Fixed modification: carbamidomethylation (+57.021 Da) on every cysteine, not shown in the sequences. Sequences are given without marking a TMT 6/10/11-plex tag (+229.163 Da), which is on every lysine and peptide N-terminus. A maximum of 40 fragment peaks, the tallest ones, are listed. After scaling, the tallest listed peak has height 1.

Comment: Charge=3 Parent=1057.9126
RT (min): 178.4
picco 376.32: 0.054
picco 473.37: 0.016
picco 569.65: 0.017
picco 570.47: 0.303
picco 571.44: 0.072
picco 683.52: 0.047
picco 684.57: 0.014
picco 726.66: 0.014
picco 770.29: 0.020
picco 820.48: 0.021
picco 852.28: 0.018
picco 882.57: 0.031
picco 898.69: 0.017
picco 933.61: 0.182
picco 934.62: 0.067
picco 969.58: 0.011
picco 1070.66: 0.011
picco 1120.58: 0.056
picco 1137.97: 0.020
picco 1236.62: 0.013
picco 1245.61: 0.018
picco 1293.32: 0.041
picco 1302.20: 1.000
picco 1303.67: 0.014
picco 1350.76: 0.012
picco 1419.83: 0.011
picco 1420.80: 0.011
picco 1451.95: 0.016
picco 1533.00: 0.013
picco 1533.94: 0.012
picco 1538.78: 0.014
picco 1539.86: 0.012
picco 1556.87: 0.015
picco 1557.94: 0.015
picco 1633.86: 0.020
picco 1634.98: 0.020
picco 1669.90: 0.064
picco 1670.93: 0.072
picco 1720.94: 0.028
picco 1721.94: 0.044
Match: ATSTTELPPEYLTSPLSQQSQLPPK
P(correct): 90%
Other possibilities: n/a
Modifications: only the fixed ones
Elemental formula: C136[13C]8H233N31[15N]2O46
Explained intensity: 37%
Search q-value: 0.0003
Protein: Hepatocyte growth factor-regulated tyrosine kinase substrate (HGS, O14964)
Position in protein: 227-251
Species: Homo sapiens
Fragment matches: 376.32 (y1), 473.37 (y2), 570.47 (y3), 571.44 (y3 iso1), 683.52 (y4), 684.57 (y4 iso1), 933.61 (b7), 934.62 (b7 iso1), 1120.58 (y18(2+)), 1137.97 (b19(2+)), 1633.86 (b13), 1634.98 (b13 iso1), 1720.94 (b14)

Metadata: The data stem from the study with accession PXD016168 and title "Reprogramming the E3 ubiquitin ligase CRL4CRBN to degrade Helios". Sample source (organism): Homo sapiens. Sample details: run type: fraction series; strain: Jurkat; material: cells; health: T-cell acute lymphoblastic leukemia cell line; time: 4 hours; tmt channels: vehicle (DMSO) x3, ALV1 1 µM, ALV2 1 µM; fraction: 13. The enzyme used for digestion was trypsin. Acquisition details: instrument Orbitrap Fusion Lumos, fragmentation CID. Fragment tolerance: 0.5 m/z.